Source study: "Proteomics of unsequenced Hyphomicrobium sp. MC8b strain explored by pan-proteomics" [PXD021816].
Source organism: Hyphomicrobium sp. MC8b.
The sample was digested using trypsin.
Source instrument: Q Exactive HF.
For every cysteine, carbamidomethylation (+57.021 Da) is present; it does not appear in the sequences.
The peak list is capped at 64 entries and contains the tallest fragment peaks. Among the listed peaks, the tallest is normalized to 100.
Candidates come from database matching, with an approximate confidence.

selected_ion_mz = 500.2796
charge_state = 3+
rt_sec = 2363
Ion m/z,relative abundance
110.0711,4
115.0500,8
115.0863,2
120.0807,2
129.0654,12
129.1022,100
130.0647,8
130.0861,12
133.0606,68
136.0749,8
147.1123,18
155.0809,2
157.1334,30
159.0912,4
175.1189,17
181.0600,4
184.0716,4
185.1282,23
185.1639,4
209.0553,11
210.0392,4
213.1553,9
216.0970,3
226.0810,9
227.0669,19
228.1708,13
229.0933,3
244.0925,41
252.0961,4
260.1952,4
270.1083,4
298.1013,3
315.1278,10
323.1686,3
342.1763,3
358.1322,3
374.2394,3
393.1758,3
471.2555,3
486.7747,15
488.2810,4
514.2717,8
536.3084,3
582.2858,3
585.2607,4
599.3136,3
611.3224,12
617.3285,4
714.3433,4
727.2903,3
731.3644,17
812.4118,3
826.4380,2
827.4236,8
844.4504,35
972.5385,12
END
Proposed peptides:
#1 DQAIVKLNENNLK - 99%
Error: +1.2 ppm; Matched intensity: 54%; Bond coverage: 11 of 12; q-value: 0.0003; Residues whose order the peaks leave open: D1-Q2
Marked peaks:
147.1123  y1
260.1952  y2
374.2394  y3
488.2810  y4
617.3285  y5
731.3644  y6
844.4504  y7
972.5385  y8
486.7747  y8++
536.3084  y9++
244.0925  b2
315.1278  b3
129.1022  y1-H2O
130.0861  y1-NH3
471.2555  y4-NH3
599.3136  y5-H2O
714.3433  y6-NH3
826.4380  y7-H2O
827.4236  y7-NH3
226.0810  b2-H2O
227.0669  b2-NH3
298.1013  b3-NH3
216.0970  a2
342.1763  int NNL
358.1322  int NEN